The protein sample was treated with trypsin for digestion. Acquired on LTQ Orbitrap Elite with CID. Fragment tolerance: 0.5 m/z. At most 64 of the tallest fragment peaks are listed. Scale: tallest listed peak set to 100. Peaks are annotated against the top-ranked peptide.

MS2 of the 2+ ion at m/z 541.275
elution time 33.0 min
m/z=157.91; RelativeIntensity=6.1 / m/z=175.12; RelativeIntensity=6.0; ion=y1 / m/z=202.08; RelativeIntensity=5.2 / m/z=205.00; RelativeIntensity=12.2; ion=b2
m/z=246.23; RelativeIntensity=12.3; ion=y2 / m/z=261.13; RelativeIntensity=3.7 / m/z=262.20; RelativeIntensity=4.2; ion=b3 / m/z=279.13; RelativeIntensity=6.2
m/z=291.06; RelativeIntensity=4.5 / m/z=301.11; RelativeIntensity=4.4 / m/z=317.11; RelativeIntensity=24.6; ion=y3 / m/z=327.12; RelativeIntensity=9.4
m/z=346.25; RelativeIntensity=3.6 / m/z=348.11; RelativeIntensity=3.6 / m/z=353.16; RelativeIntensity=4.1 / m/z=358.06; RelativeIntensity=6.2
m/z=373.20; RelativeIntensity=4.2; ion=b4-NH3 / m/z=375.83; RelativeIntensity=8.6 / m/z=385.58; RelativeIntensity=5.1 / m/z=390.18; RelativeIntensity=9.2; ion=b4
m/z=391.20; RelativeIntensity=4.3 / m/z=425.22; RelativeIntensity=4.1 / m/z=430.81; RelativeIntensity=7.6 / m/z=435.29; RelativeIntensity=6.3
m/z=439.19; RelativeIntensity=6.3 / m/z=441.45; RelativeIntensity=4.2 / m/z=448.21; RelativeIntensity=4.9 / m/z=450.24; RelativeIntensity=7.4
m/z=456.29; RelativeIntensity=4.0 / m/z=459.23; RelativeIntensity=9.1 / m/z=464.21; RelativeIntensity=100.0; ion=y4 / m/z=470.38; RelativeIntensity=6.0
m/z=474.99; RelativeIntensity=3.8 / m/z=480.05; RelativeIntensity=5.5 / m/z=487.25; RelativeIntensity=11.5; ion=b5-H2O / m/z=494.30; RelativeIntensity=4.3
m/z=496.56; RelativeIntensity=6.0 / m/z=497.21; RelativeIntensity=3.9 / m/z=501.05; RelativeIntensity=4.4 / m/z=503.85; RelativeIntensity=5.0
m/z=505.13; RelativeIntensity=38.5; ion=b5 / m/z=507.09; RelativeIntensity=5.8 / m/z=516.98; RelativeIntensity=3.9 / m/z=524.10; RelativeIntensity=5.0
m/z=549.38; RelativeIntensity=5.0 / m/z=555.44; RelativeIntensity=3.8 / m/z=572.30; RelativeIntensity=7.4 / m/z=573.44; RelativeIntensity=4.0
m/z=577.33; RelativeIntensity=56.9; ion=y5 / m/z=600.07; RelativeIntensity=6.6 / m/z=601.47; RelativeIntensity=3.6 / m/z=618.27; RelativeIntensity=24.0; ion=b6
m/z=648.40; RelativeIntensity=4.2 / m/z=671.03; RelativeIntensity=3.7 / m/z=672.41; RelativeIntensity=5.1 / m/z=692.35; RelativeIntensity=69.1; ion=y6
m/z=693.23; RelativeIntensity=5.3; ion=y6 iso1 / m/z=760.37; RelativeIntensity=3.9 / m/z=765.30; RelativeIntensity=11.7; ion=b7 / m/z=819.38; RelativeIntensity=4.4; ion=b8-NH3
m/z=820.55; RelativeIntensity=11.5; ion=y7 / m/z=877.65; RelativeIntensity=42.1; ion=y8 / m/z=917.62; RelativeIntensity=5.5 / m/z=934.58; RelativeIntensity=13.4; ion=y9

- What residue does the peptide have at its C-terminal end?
  The residue is arginine (R).

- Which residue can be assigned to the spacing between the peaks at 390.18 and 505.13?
  The spacing of 114.95 matches aspartate (D), whose residue mass is 115.03.

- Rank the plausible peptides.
    FGGQDIFAAR, probability 0.99